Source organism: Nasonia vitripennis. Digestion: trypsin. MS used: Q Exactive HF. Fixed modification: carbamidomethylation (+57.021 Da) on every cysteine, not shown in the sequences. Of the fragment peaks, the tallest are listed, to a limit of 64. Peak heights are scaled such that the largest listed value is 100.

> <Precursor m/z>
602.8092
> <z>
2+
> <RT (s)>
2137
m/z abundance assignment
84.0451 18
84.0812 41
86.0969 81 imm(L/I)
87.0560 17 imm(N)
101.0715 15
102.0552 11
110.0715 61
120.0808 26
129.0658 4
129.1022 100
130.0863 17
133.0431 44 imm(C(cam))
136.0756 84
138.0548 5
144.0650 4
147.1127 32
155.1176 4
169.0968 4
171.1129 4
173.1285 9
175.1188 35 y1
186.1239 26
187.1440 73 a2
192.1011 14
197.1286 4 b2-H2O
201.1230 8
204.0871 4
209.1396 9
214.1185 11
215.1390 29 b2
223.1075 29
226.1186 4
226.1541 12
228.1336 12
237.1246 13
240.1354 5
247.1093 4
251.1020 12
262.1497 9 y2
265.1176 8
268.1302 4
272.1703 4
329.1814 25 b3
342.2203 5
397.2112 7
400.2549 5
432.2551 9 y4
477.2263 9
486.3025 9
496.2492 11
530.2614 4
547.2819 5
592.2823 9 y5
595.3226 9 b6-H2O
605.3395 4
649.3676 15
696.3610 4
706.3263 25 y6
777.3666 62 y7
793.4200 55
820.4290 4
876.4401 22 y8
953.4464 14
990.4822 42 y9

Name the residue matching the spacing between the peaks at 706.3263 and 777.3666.
Delta = 71.0403; match: alanine (A) (residue mass 71.0371).

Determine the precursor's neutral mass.
In daltons, 1203.604, from (m/z − 1.00728) × 2.

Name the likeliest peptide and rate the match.
  TLNVANCGISR: 0.99

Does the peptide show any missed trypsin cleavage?
No site was missed.

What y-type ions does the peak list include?
y1, y2, y4, y5, y6, y7, y8 and y9.